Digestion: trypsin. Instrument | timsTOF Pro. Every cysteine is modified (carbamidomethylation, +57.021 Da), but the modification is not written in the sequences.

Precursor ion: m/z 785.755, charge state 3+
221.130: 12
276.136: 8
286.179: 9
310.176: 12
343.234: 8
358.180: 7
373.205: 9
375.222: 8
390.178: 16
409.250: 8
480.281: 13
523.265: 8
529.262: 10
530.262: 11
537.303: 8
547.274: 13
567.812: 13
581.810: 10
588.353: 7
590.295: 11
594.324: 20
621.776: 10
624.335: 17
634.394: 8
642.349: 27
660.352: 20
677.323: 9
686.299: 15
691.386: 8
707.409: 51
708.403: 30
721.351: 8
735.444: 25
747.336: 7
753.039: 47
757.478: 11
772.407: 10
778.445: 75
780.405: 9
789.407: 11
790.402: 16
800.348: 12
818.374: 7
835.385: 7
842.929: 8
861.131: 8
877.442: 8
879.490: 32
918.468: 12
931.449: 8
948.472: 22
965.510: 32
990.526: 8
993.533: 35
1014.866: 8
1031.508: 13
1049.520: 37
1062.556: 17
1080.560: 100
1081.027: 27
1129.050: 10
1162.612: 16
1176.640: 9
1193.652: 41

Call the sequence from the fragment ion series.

Precursor m/z 785.755, charge 3+, neutral mass 2354.243 Da.

The y ladder begins at 19.018 (water plus a proton) and is read from the C-terminus:
y2 310.176: +291.158 = a gap (could be K + Y, in either order)
y3 409.250: +99.074 = V
y4 480.281: +71.031 = A
y5 594.324: +114.043 = N
y6 707.409: +113.085 = L/I
y7 778.445: +71.036 = A
y8 879.490: +101.045 = T
y9 993.533: +114.043 = N
y10 1080.560: +87.027 = S
y11 1193.652: +113.092 = L/I
From the final y ion to the full peptide (MH+): 1161.60 = a gap, not read here

Reading the b ions from the N-terminus, with a proton (1.007) as the start:
b 286.179: +285.172 = a gap, not read here
b 373.205: +87.026 = S
b 547.274: +174.069 = tentatively S + S
b 660.352: +113.078 = L/I
b 1049.520: +389.168 = a gap, not read here
b 1162.612: +113.092 = L/I

What the steps support is [285.172 Da]S[174.069 Da]L[389.168 Da]LLSNTALNAV[291.158 Da]; they leave the rest open. L = Leu or Ile.

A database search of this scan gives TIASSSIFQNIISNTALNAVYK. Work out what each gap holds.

TIA accounts for the 285.172 gap (calc. 285.169).
SS accounts for the 174.069 gap (calc. 174.064).
FQN accounts for the 389.168 gap (calc. 389.170).
YK accounts for the 291.158 gap (calc. 291.158).
Whole peptide: calculated 2354.248 Da, measured 2354.243.

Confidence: very high, 99%
Peak labels: 276.136 is int(FQ), 286.179 is b(3)+, 310.176 is y(2)+, 373.205 is b(4)+, 390.178 is int(FQN), 409.250 is y(3)+, 480.281 is y(4)+, 529.262 is b(6)-H2O+, 547.274 is b(6)+, 594.324 is y(5)+, 642.349 is b(7)-H2O+, 660.352 is b(7)+, 707.409 is y(6)+, 778.445 is y(7)+, 789.407 is b(8)-H2O+, 879.490 is y(8)+, 918.468 is b(9)-NH3+, 993.533 is y(9)+, 1031.508 is b(10)-H2O+, 1049.520 is b(10)+, 1062.556 is y(10)-H2O+, 1080.560 is y(10)+, 1162.612 is b(11)+, 1176.640 is y(11)-NH3+, 1193.652 is y(11)+